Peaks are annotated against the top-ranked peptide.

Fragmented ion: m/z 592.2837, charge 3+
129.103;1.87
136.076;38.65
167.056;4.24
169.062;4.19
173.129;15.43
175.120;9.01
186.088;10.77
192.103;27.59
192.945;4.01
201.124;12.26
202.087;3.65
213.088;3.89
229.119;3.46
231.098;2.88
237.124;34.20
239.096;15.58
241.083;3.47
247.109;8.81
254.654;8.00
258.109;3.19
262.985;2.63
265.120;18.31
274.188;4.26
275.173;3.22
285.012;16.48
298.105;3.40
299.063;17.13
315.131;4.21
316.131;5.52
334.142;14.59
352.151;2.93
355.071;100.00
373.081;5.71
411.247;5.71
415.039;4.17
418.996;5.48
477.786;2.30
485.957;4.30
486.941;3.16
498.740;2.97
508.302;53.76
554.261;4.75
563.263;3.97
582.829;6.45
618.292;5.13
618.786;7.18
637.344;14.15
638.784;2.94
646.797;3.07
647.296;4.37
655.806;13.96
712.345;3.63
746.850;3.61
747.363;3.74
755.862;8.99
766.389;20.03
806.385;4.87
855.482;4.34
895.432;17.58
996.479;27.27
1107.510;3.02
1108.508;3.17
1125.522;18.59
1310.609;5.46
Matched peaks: imm(Y) 136.076, int(SL-CO) 173.129, y1+ 175.120, int(GQ) 186.088, int(SL) 201.124, int(ET-H2O) 213.088, int(ET) 231.098, a2+ 237.124, b2-H2O+ 247.109, y4++ 254.654, int(QE) 258.109, b2+ 265.120, y2+ 274.188, int(GQE) 315.131, b3-H2O+ 334.142, b3+ 352.151, y3+ 411.247, y8++ 498.740, y4+ 508.302, y9-H2O++ 554.261, y9++ 563.263, y10-H2O++ 618.292, y10-NH3++ 618.786, y5+ 637.344, y11-H2O++ 646.797, y11-NH3++ 647.296, y11++ 655.806, y12++ 712.345, y13++ 755.862, y6+ 766.389, y14++ 806.385, y7+ 895.432, y8+ 996.479, y9-H2O+ 1107.510, y9-H2O+ M+1 1108.508, y9+ 1125.522, y11+ 1310.609
Ranked matches:
- YTSLGQETEEEPHVR (99%)
Share of listed intensity explained: 62%

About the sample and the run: The sample was obtained from Homo sapiens. Peptides were fragmented with HCD.